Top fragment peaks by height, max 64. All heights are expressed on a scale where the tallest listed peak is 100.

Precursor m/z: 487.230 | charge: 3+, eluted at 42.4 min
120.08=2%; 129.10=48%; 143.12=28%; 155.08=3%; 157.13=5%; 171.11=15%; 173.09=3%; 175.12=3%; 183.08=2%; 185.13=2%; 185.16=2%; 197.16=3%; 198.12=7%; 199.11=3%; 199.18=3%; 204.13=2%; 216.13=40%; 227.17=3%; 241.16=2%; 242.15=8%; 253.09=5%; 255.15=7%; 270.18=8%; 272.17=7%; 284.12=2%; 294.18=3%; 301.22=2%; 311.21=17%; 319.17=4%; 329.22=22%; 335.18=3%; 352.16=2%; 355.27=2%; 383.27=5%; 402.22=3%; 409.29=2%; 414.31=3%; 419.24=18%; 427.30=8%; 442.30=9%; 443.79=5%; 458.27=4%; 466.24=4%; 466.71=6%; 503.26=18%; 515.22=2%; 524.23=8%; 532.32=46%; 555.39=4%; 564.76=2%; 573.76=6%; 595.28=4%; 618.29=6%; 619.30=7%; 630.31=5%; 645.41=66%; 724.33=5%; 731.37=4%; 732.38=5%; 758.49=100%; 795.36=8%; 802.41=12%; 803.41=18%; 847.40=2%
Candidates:
1) EALVDHAEEFSGR (confidence 0.90)
Molecular formula: C62H94N18O23
Theoretical neutral mass: 1458.6739 Da
Explained intensity: 10%
Bond coverage: 10 of 12
Protein: Cytochrome P450 2A12 (Cyp2a12, P56593)
Position in protein: 88-100
Species: Mus musculus
Precursor neutral mass: 1458.668 Da
Order not shown by the fragments: E1-A2, S11-G12
Labelled peaks:
120.08=2% (immonium F); 129.10=48% (?); 143.12=28% (?); 155.08=3% (?); 157.13=5% (?); 171.11=15% (?); 173.09=3% (a2); 175.12=3% (y1); 183.08=2% (b2-18); 185.13=2% (?); 185.16=2% (?); 197.16=3% (?); 198.12=7% (?); 199.11=3% (?); 199.18=3% (?); 204.13=2% (?); 216.13=40% (?); 227.17=3% (?); 241.16=2% (?); 242.15=8% (?); 253.09=5% (?); 255.15=7% (?); 270.18=8% (?); 272.17=7% (?); 284.12=2% (?); 294.18=3% (?); 301.22=2% (?); 311.21=17% (?); 319.17=4% (y3); 329.22=22% (?); 335.18=3% (?); 352.16=2% (?); 355.27=2% (?); 383.27=5% (?); 402.22=3% (?); 409.29=2% (?); 414.31=3% (?); 419.24=18% (?); 427.30=8% (?); 442.30=9% (?); 443.79=5% (?); 458.27=4% (?); 466.24=4% (y4); 466.71=6% (y8(2+)); 503.26=18% (?); 515.22=2% (y9-18(2+)); 524.23=8% (y9(2+)); 532.32=46% (?); 555.39=4% (?); 564.76=2% (y10-18(2+)); 573.76=6% (y10(2+)); 595.28=4% (y5); 618.29=6% (?); 619.30=7% (?); 630.31=5% (y11(2+)); 645.41=66% (?); 724.33=5% (y6); 731.37=4% (?); 732.38=5% (?); 758.49=100% (?); 795.36=8% (y7); 802.41=12% (?); 803.41=18% (?); 847.40=2% (b8-18)
Further peaks fit a co-eluting peptide: SKLILFPR, charge 2, m/z 487.31; its peaks: b2 at 216.13, y2 at 272.17, b3 at 329.22, y3 at 419.24, b4 at 442.30, y4 at 532.32, b5 at 555.39, y5 at 645.41, y6 at 758.49

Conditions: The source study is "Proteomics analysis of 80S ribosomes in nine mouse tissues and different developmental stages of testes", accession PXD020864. The sample is from Mus musculus. 80S monosomes isolated; proteins extracted in urea buffer, trypsin digested, desalted on tC18 Sep-Pak; nanoLC (Easy-nLC 1200, PepMap C18 trap and 25 cm analytical column) coupled to Orbitrap Fusion Lumos. The sample: material: liver; time: adult; extract: 80S ribosome (monosome) proteins. Cleaved with trypsin. Instrument: Orbitrap Fusion Lumos, HCD.